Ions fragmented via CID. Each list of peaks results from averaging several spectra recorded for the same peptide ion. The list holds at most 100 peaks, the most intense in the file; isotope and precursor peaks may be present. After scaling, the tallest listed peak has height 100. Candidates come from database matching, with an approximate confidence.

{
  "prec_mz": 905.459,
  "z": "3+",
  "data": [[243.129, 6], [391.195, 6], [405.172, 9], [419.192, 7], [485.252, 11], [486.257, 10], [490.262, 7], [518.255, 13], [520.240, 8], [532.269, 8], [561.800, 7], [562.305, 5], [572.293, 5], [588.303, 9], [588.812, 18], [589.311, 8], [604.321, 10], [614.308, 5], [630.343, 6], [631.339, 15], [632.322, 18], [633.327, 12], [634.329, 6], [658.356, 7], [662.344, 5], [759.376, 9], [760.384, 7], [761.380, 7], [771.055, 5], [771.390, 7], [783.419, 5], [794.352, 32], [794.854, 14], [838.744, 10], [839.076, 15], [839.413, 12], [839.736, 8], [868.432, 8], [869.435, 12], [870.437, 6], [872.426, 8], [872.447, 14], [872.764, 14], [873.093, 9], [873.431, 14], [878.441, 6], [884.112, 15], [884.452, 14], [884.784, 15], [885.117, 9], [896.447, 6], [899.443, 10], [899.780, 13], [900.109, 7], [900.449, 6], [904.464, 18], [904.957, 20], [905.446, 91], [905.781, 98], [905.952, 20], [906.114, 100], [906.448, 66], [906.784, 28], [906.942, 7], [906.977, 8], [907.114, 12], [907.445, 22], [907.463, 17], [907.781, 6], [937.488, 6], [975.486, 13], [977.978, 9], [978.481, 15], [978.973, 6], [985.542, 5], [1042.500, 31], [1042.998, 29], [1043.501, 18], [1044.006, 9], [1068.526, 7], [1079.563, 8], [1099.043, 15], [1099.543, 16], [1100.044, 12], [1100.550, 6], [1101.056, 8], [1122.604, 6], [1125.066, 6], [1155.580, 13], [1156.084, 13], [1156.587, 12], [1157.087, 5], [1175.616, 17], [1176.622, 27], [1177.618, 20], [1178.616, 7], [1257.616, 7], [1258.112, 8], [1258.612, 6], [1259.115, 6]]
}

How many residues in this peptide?
It has 24 residues.

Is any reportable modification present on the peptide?
Yes. Mods: oxidation on M4 and oxidation on M8.

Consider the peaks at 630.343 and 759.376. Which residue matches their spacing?
A residue mass of 129.043, that of glutamate (E), matches the observed gap of 129.033.

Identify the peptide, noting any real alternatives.
VTGM[Oxidation]LLEM[Oxidation]DQTEVLHLLESPDALK
Match probability: 99%
Could also be: none in contention

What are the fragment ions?
405.17 b4, 419.19 int. TGM[Oxidation]L, 490.26 a5, 518.26 b5, 561.80 y10++, 562.31 y10++ isotope, 630.34 y6, 631.34 b6, 759.38 y7, 760.38 y7 isotope, 761.38 y7 2nd isotope, 838.74 y22+++, 839.08 y22+++ isotope, 839.41 y22+++ 2nd isotope, 839.74 y22+++ 3rd isotope, 872.43 y23+++, 872.45 y8, 872.76 y23+++ isotope, 873.09 y23+++ 2nd isotope, 873.43 y23+++ 3rd isotope, 884.11 parent-CH4SO+++, 884.45 parent-CH4SO+++ isotope, 884.78 parent-CH4SO+++ 2nd isotope, 885.12 parent-CH4SO+++ 3rd isotope, 899.44 parent-H2O+++, 899.78 parent-H2O+++ isotope, 900.11 parent-H2O+++ 2nd isotope, 900.45 parent-H2O+++ 3rd isotope, 905.45 parent+++, 905.78 parent+++ isotope, 906.11 parent+++ 2nd isotope, 906.45 parent+++ 3rd isotope, 977.98 y17++, 978.48 b17++, 978.97 b17++ isotope, 985.54 y9, 1042.50 y18++, 1043.00 y18++ isotope, 1043.50 y18++ 2nd isotope, 1044.01 y18++ 3rd isotope, 1099.04 y19++, 1099.54 y19++ isotope, 1100.04 y19++ 2nd isotope, 1100.55 y19++ 3rd isotope, 1122.60 y10, 1155.58 y20++, 1156.08 y20++ isotope, 1156.59 y20++ 2nd isotope, 1157.09 y20++ 3rd isotope, 1257.62 y22++, 1258.11 y22++ isotope, 1258.61 y22++ 2nd isotope, 1259.12 y22++ 3rd isotope